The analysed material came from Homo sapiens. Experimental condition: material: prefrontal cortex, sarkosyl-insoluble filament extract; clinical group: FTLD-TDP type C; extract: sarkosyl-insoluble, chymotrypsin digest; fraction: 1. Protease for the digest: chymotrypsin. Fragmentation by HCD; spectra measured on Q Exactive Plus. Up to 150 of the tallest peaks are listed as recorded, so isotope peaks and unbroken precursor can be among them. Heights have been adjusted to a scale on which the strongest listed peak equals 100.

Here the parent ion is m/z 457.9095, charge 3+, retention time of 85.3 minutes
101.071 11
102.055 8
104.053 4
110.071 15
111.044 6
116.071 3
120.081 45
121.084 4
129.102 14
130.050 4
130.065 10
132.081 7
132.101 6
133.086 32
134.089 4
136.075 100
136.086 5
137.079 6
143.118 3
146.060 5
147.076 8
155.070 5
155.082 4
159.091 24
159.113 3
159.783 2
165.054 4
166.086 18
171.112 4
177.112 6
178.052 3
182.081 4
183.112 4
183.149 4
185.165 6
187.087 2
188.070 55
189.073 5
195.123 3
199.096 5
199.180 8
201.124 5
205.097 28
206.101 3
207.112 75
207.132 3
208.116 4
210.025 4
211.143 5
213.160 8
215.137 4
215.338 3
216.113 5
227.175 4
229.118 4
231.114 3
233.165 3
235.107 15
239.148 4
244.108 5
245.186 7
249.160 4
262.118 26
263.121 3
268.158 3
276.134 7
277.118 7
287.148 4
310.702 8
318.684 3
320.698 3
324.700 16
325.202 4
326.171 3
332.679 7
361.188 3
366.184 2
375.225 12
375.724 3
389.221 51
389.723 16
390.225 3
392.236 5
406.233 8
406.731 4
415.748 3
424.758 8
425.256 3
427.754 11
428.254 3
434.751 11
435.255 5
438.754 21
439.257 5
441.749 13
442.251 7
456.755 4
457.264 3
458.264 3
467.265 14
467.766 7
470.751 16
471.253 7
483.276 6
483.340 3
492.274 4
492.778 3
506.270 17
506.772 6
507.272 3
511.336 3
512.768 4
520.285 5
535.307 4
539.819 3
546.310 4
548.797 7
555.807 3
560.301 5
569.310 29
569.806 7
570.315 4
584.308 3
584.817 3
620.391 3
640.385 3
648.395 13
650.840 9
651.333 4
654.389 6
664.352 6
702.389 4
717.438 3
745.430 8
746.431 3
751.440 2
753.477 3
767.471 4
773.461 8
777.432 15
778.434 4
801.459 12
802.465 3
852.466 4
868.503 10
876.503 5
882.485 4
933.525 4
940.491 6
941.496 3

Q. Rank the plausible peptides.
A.
#1 AYLGRLAHEVGW - near certain, 99%

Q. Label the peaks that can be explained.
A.
102.055  imm(E)
110.071  imm(H)
136.075  imm(Y)
137.079  imm(Y) iso1
159.091  imm(W)
187.087  y(1)-H2O
205.097  y(1)
206.101  y(1) iso1
207.112  a(2)
208.116  a(2) iso1
235.107  b(2)
244.108  y(2)-H2O
262.118  y(2)
263.121  y(2) iso1
361.188  y(3)
441.749  b(8)++
442.251  b(8)++ iso1
506.270  b(9)++
506.772  b(9)++ iso1
507.272  b(9)++ iso2
512.768  y(9)++
555.807  b(10)++
560.301  y(10)-H2O++
569.310  y(10)++
650.840  y(11)++
717.438  a(7)
745.430  b(7)
746.431  b(7) iso1
882.485  b(8)

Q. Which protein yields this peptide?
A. Large ribosomal subunit protein uL13 (RPL13A, P40429), residues 136 to 147.

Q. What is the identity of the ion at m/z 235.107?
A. The identity of the m/z 235.107 peak is b(2): the first 2 residues (AY), charge 1+.